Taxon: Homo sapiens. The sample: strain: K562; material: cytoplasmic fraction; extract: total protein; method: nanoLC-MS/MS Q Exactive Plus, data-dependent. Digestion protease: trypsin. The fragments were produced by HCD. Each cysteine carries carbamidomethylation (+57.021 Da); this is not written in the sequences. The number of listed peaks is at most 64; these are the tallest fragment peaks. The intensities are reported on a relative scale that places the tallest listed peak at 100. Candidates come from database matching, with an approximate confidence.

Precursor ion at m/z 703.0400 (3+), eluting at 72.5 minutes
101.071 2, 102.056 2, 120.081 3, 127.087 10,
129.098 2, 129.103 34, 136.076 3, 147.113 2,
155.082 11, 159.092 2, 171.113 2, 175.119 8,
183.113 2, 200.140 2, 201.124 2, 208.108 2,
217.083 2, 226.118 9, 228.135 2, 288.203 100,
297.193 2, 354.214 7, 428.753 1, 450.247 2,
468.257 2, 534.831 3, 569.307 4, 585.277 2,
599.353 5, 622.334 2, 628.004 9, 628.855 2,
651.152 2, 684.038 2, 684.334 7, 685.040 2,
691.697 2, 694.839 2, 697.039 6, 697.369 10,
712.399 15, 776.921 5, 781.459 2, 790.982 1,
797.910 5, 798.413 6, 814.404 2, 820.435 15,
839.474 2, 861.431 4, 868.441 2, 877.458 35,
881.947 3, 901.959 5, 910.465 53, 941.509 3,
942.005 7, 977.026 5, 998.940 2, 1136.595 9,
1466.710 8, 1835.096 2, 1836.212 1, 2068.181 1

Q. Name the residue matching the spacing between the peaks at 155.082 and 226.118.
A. With a residue mass of 71.037, alanine (A) matches the gap of 71.036.

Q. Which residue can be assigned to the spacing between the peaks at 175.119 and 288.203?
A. Gap: 113.084 | Match: leucine or isoleucine (L/I) | Residue mass: 113.084

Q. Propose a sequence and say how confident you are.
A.
1) GPAKNSEPEEVIPSRLDIR (prob. 90%)

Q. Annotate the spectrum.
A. 102.056 imm(E); 127.087 a2; 155.082 b2; 175.119 y1; 200.140 int. AK; 208.108 b3-H2O; 217.083 int. SE; 226.118 b3; 288.203 y2; 297.193 int. PAK; 354.214 b4; 428.753 y7^2+; 450.247 b5-H2O; 468.257 b5; 534.831 y9^2+; 569.307 int. PSRLD; 599.353 y10^2+; 628.004 y16^3+; 684.038 y18^3+; 684.334 b7; 697.039 precursor-H2O^3+; 697.369 precursor-NH3^3+; 712.399 y12^2+; 776.921 y13^2+; 820.435 y14^2+; 839.474 y7-NH3; 877.458 y15^2+; 901.959 b17-NH3^2+; 910.465 b17^2+; 941.509 y16^2+; 977.026 y17^2+